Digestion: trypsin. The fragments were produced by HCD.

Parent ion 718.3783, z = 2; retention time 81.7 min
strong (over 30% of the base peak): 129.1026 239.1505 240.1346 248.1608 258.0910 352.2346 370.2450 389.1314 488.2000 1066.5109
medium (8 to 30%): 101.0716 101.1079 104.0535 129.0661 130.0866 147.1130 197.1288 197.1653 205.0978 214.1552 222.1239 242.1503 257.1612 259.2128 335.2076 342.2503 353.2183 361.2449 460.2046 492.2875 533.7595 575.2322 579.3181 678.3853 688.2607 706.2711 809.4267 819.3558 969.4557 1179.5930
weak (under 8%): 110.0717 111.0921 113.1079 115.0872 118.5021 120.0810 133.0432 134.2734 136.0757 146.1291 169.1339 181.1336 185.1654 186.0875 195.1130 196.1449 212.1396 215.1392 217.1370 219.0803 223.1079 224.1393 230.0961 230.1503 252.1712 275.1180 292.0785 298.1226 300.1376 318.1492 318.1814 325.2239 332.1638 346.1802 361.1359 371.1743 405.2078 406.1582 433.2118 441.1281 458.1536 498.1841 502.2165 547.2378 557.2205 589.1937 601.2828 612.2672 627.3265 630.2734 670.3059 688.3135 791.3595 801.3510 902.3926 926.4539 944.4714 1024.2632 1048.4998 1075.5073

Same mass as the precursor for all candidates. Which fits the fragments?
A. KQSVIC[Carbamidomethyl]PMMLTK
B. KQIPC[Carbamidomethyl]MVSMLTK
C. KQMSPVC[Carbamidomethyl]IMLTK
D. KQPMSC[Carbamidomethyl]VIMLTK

B fits best. Count the b and y ions that match: 8 for A, 16 for B, 8 for C and 8 for D.

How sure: almost certain
Labelled peaks:
* 101.0716 = imm. Q
* 101.1079 = a1
* 104.0535 = imm. M
* 129.1026 = y1-H2O
* 130.0866 = y1-NH3
* 133.0432 = imm. C(cam)
* 147.1130 = y1
* 197.1288 = internal LT-H2O
* 214.1552 = internal QI-CO
* 215.1392 = internal LT
* 219.0803 = internal SM
* 230.0961 = internal PC[Carbamidomethyl]-CO
* 230.1503 = y2-H2O
* 239.1505 = b2-H2O
* 240.1346 = b2-NH3
* 242.1503 = internal QI
* 248.1608 = y2
* 257.1612 = b2
* 258.0910 = internal PC[Carbamidomethyl]
* 292.0785 = internal C[Carbamidomethyl]M
* 300.1376 = internal MVS-H2O
* 318.1492 = internal MVS
* 332.1638 = internal SML
* 342.2503 = a3
* 346.1802 = internal MLT
* 352.2346 = b3-H2O
* 353.2183 = b3-NH3
* 361.2449 = y3
* 370.2450 = b3
* 371.1743 = b6-NH3++
* 389.1314 = internal PC[Carbamidomethyl]M
* 433.2118 = internal SMLT
* 488.2000 = internal PC[Carbamidomethyl]MV
* 492.2875 = y4
* 502.2165 = internal IPC[Carbamidomethyl]M
* 533.7595 = y9++
* 575.2322 = internal PC[Carbamidomethyl]MVS
* 579.3181 = y5
* 627.3265 = b5
* 678.3853 = y6
* 706.2711 = internal PC[Carbamidomethyl]MVSM
* 809.4267 = y7
* 926.4539 = b8-H2O
* 944.4714 = b8
* 969.4557 = y8
* 1048.4998 = y9-H2O
* 1066.5109 = y9
* 1075.5073 = b9
* 1179.5930 = y10